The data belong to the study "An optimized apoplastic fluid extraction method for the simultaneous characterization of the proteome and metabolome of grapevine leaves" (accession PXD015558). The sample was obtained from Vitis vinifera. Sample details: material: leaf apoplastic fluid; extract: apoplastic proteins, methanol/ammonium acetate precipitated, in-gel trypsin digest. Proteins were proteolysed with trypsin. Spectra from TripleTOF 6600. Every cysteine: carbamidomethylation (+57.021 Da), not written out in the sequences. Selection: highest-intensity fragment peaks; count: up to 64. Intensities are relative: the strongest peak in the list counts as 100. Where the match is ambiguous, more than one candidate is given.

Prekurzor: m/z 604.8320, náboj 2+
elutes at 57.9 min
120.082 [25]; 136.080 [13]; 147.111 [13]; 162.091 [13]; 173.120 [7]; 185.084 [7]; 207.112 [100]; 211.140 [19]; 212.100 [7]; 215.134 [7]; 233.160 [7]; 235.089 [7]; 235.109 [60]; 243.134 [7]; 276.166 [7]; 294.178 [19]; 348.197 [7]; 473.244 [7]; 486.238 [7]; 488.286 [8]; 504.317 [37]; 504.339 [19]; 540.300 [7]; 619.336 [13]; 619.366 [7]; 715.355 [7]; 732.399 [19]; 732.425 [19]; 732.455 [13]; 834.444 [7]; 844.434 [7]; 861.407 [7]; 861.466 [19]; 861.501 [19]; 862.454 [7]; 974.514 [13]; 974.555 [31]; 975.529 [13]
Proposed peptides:
1. SFIELDPLFK (very high, 99%)
Molecular formula: C59H89N11O16; Precursor mass error: +0.5 ppm; Matched intensity: 65%
Fragment annotation: Imm-F at 120.082, y1 at 147.111, a2 at 207.112, int. PL at 211.140, int. IE-28 at 215.134, b2 at 235.109, int. IE at 243.134, y2-18 at 276.166, y2 at 294.178, b3 at 348.197, int. DPLF at 473.244, y4 at 504.317, y5 at 619.336, y6 at 732.425, y7-17 at 844.434, y7 at 861.466, y8 at 974.555